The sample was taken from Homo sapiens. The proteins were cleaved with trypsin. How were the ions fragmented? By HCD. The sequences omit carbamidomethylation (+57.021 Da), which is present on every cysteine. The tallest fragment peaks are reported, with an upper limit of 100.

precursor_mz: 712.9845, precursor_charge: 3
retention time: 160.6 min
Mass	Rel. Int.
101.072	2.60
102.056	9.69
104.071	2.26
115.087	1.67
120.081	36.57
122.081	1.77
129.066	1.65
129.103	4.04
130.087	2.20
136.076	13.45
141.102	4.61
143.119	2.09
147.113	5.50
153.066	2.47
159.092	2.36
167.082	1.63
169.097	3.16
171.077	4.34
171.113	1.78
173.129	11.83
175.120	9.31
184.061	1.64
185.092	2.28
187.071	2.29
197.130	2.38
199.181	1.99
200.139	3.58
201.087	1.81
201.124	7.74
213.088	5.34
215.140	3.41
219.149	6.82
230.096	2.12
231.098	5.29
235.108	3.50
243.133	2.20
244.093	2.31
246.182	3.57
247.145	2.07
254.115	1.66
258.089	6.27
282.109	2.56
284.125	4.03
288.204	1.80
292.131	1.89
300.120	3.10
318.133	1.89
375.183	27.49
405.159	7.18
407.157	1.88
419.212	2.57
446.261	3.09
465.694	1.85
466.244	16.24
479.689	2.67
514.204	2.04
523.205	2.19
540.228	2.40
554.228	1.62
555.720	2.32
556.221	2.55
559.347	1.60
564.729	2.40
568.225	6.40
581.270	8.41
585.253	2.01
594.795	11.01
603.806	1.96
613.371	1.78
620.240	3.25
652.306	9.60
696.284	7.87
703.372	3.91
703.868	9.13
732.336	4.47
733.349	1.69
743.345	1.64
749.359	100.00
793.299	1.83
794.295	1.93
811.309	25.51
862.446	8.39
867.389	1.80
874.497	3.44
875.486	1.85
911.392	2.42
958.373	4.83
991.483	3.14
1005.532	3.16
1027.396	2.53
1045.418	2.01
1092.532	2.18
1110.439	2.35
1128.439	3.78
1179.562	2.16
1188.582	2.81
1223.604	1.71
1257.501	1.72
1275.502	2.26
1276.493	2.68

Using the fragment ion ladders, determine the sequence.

The precursor has m/z 712.9845 and charge 3+, which gives a neutral mass of 2135.932 Da.

y-ion series, C-terminus onward, starting at 19.018 (water plus a proton):
y1 175.120: +156.102 = R
y3 466.244: +291.124 = a gap, perhaps Q + Y
y4 581.270: +115.026 = D
y5 652.306: +71.036 = A
y6 749.359: +97.053 = P
y7 862.446: +113.087 = L/I
y8 991.483: +129.037 = E
y9 1092.532: +101.049 = T
y10 1179.562: +87.030 = S
Remainder from the last y ion to MH+: 957.38 = a gap (residues unknown)

Stepping through the b ions from the N-terminus, beginning from a proton (1.007):
b2 258.089: +257.082 = a gap, perhaps C(+57.02) + P, or E + Q
b3 405.159: +147.070 = F
b4 568.225: +163.066 = Y
b5 696.284: +128.059 = Q
b6 811.309: +115.025 = D
b7 958.373: +147.064 = F
b8 1045.418: +87.045 = S
b10 1275.502: +230.084 = a gap, perhaps E + T

Reading, N- to C-terminus: <gap 257.082>FYQDFSTELPAD<gap 291.124>R (unresolved stretches are given as masses). L = Leu or Ile.

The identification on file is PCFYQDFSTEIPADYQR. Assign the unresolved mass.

- PC(+57.02): calculated 257.083, observed 257.082
- YQ: calculated 291.122, observed 291.124
Its calculated mass is 2135.926 Da, and the precursor gives 2135.932.

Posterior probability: 0.99
Ion assignments:
101.072 imm(Q)
102.056 imm(E)
120.081 imm(F)
136.076 imm(Y)
141.102 PA-CO internal
169.097 PA internal
175.120 y1
187.071 AD internal
213.088 TE-H2O internal
215.140 EI-CO internal
230.096 a2
231.098 TE internal
235.108 FS internal
243.133 EI internal
244.093 QD internal
258.089 b2
284.125 PAD internal
292.131 YQ internal
300.120 STE-H2O internal
318.133 STE internal
375.183 y6 2+
405.159 b3
407.157 YQD internal
466.244 y3
540.228 a4
554.228 FYQD internal
568.225 b4
581.270 y4
652.306 y5
696.284 b5
732.336 y6-NH3
749.359 y6
793.299 b6-H2O
811.309 b6
862.446 y7
958.373 b7
991.483 y8
1027.396 b8-H2O
1045.418 b8
1092.532 y9
1128.439 b9-H2O
1179.562 y10
1257.501 b10-H2O
1275.502 b10